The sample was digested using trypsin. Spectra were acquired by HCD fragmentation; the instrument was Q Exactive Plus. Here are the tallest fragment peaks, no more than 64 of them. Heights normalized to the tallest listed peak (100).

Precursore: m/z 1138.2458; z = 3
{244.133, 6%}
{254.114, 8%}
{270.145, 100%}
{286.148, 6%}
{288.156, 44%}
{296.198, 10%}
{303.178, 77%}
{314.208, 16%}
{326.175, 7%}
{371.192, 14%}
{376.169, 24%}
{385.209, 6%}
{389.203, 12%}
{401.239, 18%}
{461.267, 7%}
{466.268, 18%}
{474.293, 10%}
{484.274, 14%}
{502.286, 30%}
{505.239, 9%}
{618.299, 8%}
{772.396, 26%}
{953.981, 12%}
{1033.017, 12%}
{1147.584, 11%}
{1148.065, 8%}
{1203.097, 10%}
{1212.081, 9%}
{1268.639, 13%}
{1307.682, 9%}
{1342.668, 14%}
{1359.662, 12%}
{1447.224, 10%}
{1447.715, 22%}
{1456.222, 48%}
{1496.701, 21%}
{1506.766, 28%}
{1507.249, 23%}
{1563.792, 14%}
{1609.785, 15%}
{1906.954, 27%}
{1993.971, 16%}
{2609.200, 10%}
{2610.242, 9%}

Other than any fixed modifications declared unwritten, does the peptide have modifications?
No.

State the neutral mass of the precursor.
Neutral mass = 3 × (m/z − 1.00728) = 3411.716 Da.

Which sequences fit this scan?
{"STVLTPMFIETQASPSILHTQTQEGPLSDQR": "secure, 99%"}

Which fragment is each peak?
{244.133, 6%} ?
{254.114, 8%} ?
{270.145, 100%} b3-H2O
{286.148, 6%} y2-NH3
{288.156, 44%} b3
{296.198, 10%} int(TVL-H2O)
{303.178, 77%} y2
{314.208, 16%} int(TVL)
{326.175, 7%} ?
{371.192, 14%} ?
{376.169, 24%} int(PMF)
{385.209, 6%} int(SPSI)
{389.203, 12%} ?
{401.239, 18%} b4
{461.267, 7%} ?
{466.268, 18%} ?
{474.293, 10%} a5
{484.274, 14%} b5-H2O
{502.286, 30%} b5
{505.239, 9%} y4
{618.299, 8%} int(PMFIE)
{772.396, 26%} y7
{953.981, 12%} y17^2
{1033.017, 12%} y19^2
{1147.584, 11%} y21^2
{1148.065, 8%} ?
{1203.097, 10%} y22-H2O^2
{1212.081, 9%} y22^2
{1268.639, 13%} y23^2
{1307.682, 9%} ?
{1342.668, 14%} ?
{1359.662, 12%} y12
{1447.224, 10%} y26-H2O^2
{1447.715, 22%} y26-NH3^2
{1456.222, 48%} y26^2
{1496.701, 21%} y13
{1506.766, 28%} b14
{1507.249, 23%} ?
{1563.792, 14%} ?
{1609.785, 15%} y14
{1906.954, 27%} y17
{1993.971, 16%} y18
{2609.200, 10%} ?
{2610.242, 9%} ?

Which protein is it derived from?
DNA-dependent protein kinase catalytic subunit (Prkdc, P97313), residues 2595 to 2625.

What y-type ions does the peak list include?
y2, y4, y7, y12, y13, y14, y17, y18, y19, y21, y22, y23 and y26.

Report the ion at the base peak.
Ion b3-H2O is the peak at m/z 270.145: the first 3 residues (STV), charge 1+ after loss of water.

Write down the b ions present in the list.
b3, b4, b5 and b14.